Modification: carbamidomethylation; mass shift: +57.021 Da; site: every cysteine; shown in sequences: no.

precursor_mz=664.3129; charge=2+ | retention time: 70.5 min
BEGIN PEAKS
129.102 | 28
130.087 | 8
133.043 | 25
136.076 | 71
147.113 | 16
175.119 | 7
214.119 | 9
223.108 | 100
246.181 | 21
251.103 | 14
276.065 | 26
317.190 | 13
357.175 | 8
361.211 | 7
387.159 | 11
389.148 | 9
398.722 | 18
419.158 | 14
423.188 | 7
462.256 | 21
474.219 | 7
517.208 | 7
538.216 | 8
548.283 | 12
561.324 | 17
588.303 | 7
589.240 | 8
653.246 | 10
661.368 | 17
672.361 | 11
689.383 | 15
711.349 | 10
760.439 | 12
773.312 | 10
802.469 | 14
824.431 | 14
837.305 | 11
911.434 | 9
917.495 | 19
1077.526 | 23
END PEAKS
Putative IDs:
1. SYCDIQVTDVK: firm, 99%
Matched intensity: 68% | Backbone bonds with an ion: 9 of 10 | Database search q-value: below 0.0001 | Protein: Coatomer subunit delta (DPMN_076445, A0A9D3YJ31) | Residues: 460-470 | Neutral mass: 1326.611 Da
Ions assigned:
ion	m/z
a2	223.108
imm Y	136.076
y1-H2O	129.102
int(CD)	276.065
imm C(cam)	133.043
y9	1077.526
y2	246.181
y4	462.256
y8	917.495
y5	561.324
y1	147.113
y6	689.383
b2	251.103
y7	802.469
y6-NH3	672.361
int(CDI)	389.148
y1-NH3	130.087
int(DIQ)	357.175
int(CDIQ)	517.208
y3	361.211

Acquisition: The sample comes from Dreissena rostriformis bugensis. Proteins were digested with trypsin. Note that the instrument was Q Exactive HF-X.